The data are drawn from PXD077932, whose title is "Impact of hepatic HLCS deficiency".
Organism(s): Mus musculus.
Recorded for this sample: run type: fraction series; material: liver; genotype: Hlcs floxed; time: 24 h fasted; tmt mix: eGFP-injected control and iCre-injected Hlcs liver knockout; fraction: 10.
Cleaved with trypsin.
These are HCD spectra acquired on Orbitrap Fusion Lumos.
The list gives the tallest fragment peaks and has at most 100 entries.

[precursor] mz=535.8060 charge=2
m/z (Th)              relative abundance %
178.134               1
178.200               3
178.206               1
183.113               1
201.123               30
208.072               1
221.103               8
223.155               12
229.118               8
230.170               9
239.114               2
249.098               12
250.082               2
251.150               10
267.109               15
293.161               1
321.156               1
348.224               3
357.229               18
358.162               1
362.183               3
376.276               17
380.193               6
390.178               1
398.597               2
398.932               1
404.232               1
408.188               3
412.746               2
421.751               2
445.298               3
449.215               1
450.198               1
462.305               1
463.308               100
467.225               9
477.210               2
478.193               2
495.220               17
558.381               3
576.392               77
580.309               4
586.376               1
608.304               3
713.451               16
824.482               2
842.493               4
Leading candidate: DLEHLSK[TMT6plex] - 0.98
Modified residues: a TMT 6/10/11-plex tag on K7
Theoretical neutral mass: 1069.5971 Da
Precursor mass error: +0.4 ppm
Bond coverage: 5 of 6
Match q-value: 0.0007
From protein: Protein disulfide-isomerase A4 (Pdia4, P08003)
Protein positions: 616-622
Protein's organism: Mus musculus
Order not shown by the fragments: D1-L2
Marked peaks:
- 463.308: y2
- 576.392: y3
- 201.123: a2
- 357.229: y4++
- 376.276: y1
- 495.220: b4
- 713.451: y4
- 267.109: int EH
- 223.155: int HL-CO
- 249.098: int EH-H2O
- 251.150: int HL
- 230.170: intact tag
- 467.225: a4
- 229.118: b2
- 380.193: int LEH
- 580.309: a5
- 842.493: y5
- 608.304: b5
- 558.381: y3-H2O
- 445.298: y2-H2O
- 362.183: int LEH-H2O
- 348.224: y4-H2O++
- 239.114: int EH-CO
- 824.482: y5-H2O
- 412.746: y5-H2O++
- 421.751: y5++
- 477.210: b4-H2O
- 358.162: b3